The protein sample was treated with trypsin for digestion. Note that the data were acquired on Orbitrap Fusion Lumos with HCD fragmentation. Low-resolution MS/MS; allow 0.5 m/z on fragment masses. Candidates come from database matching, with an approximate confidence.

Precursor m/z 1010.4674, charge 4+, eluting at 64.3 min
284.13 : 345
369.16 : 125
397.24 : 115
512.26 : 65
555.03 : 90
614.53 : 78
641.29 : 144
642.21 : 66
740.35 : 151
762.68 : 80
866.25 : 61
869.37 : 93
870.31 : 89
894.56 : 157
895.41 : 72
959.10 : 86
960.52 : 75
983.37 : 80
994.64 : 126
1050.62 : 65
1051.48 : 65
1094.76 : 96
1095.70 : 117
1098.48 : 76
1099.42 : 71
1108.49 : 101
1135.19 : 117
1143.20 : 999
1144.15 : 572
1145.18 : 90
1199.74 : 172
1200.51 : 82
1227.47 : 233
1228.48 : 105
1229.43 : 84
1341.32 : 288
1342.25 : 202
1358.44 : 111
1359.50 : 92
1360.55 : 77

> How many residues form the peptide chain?
Residues: 37.

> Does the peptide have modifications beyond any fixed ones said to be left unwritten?
Modifications to report: none.

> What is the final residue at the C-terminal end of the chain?
Lysine (K).

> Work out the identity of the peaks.
866.25 = y15²⁺ | 959.10 = y17²⁺ +AD | 994.64 = y18²⁺ +A | 1094.76 = y20²⁺ +SL | 1143.20 = y21²⁺ +P | 762.68 = y21³⁺ | 1199.74 = y22²⁺ +L | 1341.32 = y25²⁺ +PAD | 894.56 = y25³⁺ | 512.26 = b5 | 641.29 = b6 +E | 740.35 = b7 +V | 869.37 = b8 +E | 983.37 = b9 +N | 1098.48 = b10 +D | 1227.47 = b11 +E | 614.53 = b11²⁺ | 1358.44 = b12 +M | 642.21 = b6 iso1 | 1359.50 = b12 iso1

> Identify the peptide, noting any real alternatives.
SHCIAEVENDEMPADLPSLAADFVESKDVCKNYAEAK
ID confidence: 0.99